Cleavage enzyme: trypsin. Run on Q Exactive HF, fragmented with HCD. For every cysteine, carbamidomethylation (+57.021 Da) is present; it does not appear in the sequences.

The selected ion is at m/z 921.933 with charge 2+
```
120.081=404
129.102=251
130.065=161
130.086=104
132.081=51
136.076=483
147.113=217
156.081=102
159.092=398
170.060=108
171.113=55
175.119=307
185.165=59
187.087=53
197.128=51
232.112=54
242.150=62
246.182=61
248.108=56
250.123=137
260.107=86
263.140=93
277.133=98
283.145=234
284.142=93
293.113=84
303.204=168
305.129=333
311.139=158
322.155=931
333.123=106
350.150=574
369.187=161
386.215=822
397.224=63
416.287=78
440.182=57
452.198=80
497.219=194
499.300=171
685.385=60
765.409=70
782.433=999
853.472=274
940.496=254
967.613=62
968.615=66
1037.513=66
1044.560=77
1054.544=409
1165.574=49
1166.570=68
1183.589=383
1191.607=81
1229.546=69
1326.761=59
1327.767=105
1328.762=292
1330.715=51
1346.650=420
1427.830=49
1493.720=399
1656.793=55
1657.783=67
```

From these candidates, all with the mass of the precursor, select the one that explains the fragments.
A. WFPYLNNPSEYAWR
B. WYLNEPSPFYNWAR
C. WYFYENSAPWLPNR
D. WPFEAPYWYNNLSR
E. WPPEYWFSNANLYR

C

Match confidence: near certain
What each peak is:
F immonium: 120.081
Y immonium: 136.076
W immonium: 159.092
y1: 175.119
YF-CO internal: 283.145
PW internal: 284.142
YE internal: 293.113
YF internal: 311.139
a2: 322.155
b2: 350.150
y3-NH3: 369.187
y3: 386.215
PWL internal: 397.224
FYE internal: 440.182
b3: 497.219
y4: 499.300
y5: 685.385
y6-NH3: 765.409
y6: 782.433
y7: 853.472
y8: 940.496
y9-NH3: 1037.513
y9: 1054.544
y10-H2O: 1165.574
y10-NH3: 1166.570
y10: 1183.589
y11: 1346.650
y12: 1493.720
y13: 1656.793
y13 13C: 1657.783